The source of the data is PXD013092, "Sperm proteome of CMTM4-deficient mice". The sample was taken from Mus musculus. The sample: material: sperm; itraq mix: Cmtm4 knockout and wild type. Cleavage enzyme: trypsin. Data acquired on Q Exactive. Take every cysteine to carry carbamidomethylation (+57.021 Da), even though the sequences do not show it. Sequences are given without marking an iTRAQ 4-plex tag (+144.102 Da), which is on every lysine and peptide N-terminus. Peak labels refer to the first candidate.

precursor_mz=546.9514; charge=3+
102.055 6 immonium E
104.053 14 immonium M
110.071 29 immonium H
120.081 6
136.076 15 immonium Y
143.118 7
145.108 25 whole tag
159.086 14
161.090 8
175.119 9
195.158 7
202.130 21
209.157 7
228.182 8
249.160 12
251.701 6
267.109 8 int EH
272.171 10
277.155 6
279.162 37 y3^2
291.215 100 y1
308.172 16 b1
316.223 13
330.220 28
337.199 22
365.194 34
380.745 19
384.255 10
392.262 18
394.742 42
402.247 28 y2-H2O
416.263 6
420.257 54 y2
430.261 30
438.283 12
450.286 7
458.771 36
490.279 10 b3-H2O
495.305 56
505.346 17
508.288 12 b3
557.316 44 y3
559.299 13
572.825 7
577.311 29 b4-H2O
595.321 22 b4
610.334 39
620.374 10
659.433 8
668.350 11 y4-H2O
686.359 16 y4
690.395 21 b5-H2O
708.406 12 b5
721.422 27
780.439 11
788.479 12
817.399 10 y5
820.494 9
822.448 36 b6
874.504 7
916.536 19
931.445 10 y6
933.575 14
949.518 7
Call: YLSSLNMEHEK
ID confidence: 99%
Close rivals: none
Molecular formula: C66[13C]6H115N17[15N]2O22S
Matched intensity: 46%
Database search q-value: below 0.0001
Protein match: Fibrous sheath-interacting protein 2 (Fsip2, A2ARZ3)